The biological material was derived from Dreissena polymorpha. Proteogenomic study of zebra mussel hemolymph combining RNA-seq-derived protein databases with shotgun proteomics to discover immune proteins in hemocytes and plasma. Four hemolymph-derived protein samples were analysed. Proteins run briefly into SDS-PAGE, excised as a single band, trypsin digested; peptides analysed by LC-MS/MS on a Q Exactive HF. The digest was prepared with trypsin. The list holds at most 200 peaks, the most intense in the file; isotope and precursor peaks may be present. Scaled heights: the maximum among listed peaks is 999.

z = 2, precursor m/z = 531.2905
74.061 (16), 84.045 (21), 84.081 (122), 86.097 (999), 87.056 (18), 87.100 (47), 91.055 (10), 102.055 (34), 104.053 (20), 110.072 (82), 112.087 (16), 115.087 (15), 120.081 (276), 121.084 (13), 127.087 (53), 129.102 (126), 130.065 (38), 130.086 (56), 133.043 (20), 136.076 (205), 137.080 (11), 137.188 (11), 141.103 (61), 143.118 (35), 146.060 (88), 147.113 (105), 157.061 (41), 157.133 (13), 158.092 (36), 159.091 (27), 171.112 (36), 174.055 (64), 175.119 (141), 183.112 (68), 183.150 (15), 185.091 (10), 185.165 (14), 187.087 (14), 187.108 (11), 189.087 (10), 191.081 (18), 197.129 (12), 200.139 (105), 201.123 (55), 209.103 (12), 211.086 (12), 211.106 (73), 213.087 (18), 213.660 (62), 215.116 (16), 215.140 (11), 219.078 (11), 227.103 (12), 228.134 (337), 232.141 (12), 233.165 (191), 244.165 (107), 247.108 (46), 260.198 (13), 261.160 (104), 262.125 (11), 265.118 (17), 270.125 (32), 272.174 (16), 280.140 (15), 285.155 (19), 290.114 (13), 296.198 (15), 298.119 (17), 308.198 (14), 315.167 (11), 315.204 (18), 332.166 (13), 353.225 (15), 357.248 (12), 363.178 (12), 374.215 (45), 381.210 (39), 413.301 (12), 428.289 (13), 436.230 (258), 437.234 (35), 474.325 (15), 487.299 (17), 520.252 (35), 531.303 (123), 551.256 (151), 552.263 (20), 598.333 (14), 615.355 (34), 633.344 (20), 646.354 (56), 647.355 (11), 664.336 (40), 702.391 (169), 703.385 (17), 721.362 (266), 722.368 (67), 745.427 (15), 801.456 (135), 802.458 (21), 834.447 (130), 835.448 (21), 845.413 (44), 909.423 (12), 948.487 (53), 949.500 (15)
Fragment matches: 175.119: y1 +R; 232.141: y2 +G; 436.230: y4 +GF; 551.256: y5 +N(deam); 664.336: y6 +I; 721.362: y7 +G; 834.447: y8 +I; 948.487: y9 +N; 228.134: b2 +IN; 158.092: y1-NH3; 215.116: y2-NH3; 211.106: b2-NH3; 381.210: b4-NH3; 200.139: a2; 143.118: int(IG-CO); 171.112: int(IG); 285.155: int(NIG); 86.097: immonium L/I; 87.056: immonium N; 112.087: immonium R-NH3; 120.081: immonium F; 87.100: immonium L/I M+1; 121.084: immonium F M+1; 437.234: y4 M+1; 552.263: y5 M+1; 722.368: y7 M+1; 835.448: y8 M+1
Peptide matches:
* INIGIN(deam)GFGR (0.99)
Modifications: deamidation on N6
Theoretical neutral mass: 1060.5665 Da
Mass error: -0.1 ppm
Explained intensity: 51%
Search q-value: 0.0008
Protein match: Glyceraldehyde-3-phosphate dehydrogenase (DPMN_123012, A0A9D4GTI0)
Location: 4-13
Residues the ladder does not order: G7-F8